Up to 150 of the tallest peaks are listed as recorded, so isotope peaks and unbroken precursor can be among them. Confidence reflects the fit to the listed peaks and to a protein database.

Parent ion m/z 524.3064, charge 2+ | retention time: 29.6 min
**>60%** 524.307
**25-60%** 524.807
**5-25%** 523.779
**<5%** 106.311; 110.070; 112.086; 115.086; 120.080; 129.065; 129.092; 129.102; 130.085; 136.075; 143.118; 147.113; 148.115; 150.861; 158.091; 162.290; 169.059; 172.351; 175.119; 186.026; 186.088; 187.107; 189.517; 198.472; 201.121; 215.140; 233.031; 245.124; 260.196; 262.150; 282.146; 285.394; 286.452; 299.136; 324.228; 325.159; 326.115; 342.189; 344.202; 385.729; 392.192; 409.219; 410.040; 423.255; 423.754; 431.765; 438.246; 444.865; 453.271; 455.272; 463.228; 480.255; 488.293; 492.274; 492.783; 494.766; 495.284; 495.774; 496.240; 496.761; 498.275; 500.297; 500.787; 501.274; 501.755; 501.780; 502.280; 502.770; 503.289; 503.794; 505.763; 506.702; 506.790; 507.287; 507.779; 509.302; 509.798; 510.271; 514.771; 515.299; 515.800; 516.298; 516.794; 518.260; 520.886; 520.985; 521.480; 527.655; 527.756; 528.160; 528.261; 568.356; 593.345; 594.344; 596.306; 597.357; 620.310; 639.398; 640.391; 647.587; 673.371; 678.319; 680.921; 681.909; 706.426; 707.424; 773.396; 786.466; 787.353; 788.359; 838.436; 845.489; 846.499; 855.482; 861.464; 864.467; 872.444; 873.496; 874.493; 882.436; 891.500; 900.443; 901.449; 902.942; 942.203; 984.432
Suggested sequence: GQRLLAFSR
Reliability: 99%
Not ruled out: nothing close
PTMs: none
Elemental formula: C46H78N16O12
Calculated mass: 1046.5985 Da
Error: -0.3 ppm
Backbone bonds with an ion: 7 of 8
Neutral mass: 1046.598 Da
Residues the ladder does not order: G1-Q2
Marked peaks: 175.12: y1 +R; 262.15: y2 +S; 409.22: y3 +F; 480.26: y4 +A; 593.35: y5 +L; 706.43: y6 +L; 431.77: y7(2+) +R; 186.09: b2 +GQ; 342.19: b3 +R; 455.27: b4 +L; 568.36: b5 +L; 639.40: b6 +A; 786.47: b7 +F; 873.50: b8 +S; 245.12: y2-NH3; 392.19: y3-NH3; 463.23: y4-NH3; 845.49: y7-NH3; 423.26: y7-NH3(2+); 169.06: b2-NH3; 325.16: b3-NH3; 438.25: b4-NH3; 855.48: b8-H2O; 158.09: a2; 515.30: p-H2O(2+); 515.80: p-NH3(2+); 524.31: p(2+); 112.09: imm. R-NH3; 120.08: imm. F; 423.75: y7-NH3(2+) isotope; 516.30: p-NH3(2+) isotope; 524.81: p(2+) isotope; 594.34: y5 isotope; 707.42: y6 isotope; 846.50: y7-NH3 isotope; 874.49: b8 isotope

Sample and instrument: Recorded for this sample: run type: standard. Fragmentation method: HCD. Origin: chemical peptide synthesis.